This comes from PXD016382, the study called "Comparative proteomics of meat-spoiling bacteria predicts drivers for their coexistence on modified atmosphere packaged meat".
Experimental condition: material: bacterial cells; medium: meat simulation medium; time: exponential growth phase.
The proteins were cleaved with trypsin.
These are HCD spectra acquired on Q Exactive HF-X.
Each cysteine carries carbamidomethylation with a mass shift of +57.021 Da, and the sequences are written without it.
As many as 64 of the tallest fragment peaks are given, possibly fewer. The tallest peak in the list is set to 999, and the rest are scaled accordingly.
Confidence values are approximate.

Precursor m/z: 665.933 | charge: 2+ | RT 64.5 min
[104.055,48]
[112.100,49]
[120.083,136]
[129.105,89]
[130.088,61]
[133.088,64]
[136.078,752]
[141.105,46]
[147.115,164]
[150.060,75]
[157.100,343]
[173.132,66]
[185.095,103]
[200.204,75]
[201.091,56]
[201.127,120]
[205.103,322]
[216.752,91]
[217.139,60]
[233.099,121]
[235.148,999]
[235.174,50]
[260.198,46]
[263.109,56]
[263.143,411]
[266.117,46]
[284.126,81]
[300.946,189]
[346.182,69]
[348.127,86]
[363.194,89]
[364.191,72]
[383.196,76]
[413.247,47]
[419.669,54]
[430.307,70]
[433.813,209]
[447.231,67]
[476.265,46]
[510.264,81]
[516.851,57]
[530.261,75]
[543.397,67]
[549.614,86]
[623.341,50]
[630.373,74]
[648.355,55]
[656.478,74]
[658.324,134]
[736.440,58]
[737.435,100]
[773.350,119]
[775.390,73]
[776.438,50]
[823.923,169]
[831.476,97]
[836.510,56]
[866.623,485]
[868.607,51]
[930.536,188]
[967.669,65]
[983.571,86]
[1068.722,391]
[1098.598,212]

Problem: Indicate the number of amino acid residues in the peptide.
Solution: 12 residues.

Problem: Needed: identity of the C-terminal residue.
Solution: Lysine, symbol K.

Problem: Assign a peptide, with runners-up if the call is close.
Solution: YVTTPIILGLLK
How sure: 0.99

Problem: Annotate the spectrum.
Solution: 129.105 [y1-H2O+], 130.088 [y1-NH3+], 136.078 [imm. Y], 147.115 [y1+], 173.132 [internal VT-CO], 201.127 [internal VT], 235.148 [a2+], 260.198 [y2+], 263.143 [b2+], 346.182 [b3-H2O+], 364.191 [b3+], 413.247 [internal TTPI], 430.307 [y4+], 433.813 [y8++], 447.231 [b4-H2O+], 543.397 [y5+], 656.478 [y6+], 866.623 [y8+], 967.669 [y9+], 1068.722 [y10+]